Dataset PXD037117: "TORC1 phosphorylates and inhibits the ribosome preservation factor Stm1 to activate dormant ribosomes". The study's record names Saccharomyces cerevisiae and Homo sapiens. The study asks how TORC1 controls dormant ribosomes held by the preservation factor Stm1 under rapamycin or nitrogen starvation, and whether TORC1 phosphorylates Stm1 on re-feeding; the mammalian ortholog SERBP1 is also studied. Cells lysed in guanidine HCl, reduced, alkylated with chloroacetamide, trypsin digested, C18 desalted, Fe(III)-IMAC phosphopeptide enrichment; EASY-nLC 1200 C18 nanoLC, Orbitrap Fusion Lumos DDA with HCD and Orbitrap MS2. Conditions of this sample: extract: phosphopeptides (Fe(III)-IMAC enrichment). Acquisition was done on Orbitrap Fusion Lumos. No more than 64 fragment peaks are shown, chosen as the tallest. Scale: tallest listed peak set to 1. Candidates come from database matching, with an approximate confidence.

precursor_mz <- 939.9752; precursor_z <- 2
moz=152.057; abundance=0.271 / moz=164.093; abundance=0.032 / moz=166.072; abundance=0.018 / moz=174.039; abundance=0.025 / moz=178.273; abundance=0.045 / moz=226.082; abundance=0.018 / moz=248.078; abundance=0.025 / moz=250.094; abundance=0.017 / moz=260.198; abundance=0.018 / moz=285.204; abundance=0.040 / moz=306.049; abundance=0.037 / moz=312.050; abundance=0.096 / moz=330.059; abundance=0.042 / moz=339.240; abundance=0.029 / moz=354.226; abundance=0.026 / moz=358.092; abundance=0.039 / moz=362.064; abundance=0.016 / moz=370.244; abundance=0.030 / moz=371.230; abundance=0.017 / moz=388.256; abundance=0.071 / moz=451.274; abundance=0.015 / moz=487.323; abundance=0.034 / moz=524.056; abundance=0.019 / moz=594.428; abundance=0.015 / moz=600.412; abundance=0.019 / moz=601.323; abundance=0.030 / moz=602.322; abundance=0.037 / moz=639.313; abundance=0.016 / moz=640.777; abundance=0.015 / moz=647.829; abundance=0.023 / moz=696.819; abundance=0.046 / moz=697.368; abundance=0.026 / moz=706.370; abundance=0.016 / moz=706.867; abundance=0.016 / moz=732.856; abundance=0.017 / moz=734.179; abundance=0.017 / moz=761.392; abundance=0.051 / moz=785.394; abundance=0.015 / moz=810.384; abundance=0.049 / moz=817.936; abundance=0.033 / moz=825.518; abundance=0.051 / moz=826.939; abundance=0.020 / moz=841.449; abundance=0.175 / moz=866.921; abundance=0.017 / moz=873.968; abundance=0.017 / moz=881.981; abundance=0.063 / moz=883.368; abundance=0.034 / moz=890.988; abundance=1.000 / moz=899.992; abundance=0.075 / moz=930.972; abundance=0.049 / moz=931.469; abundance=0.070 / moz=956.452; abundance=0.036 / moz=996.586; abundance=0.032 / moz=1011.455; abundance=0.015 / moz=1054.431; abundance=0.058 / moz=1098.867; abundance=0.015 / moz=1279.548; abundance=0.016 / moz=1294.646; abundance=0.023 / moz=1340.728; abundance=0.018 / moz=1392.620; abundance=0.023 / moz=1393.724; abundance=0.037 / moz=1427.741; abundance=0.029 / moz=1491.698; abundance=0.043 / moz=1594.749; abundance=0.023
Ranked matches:
- RKS[+79.9663]SSQEGNPQLVQLK (probable)
- RKSS[+79.9663]SQEGNPQLVQLK (unlikely)
Modified residues: phosphorylation on S3 | Elemental formula: C75H132N25O29P | Monoisotopic mass: 1877.9360 Da | Backbone bonds with an ion: 10 of 15 | Order not fixed by the main ion series: R1-K2, S5-E7, G8-N9, P10-Q11
Annotation for the first candidate: 260.198 y2 | 285.204 b2 | 354.226 b3-H3PO4 | 370.244 y3-H2O | 371.230 y3-NH3 | 388.256 y3 | 487.323 y4 | 600.412 y5 | 647.829 b12-H3PO4 2+ | 696.819 b12 2+ | 697.368 b13-H3PO4 2+ | 761.392 b14-H3PO4 2+ | 785.394 b7-H3PO4 | 810.384 b14 2+ | 817.936 b15-H3PO4 2+ | 825.518 y7 | 866.921 b15 2+ | 883.368 b7 | 890.988 p-H3PO4 2+ | 930.972 p-H2O 2+ | 931.469 p-NH3 2+ | 956.452 b9-H3PO4 | 996.586 y9 | 1054.431 b9 | 1279.548 b11 | 1294.646 b12-H3PO4 | 1340.728 y12 | 1392.620 b12 | 1393.724 b13-H3PO4 | 1427.741 y13 | 1491.698 b13 | 1594.749 y14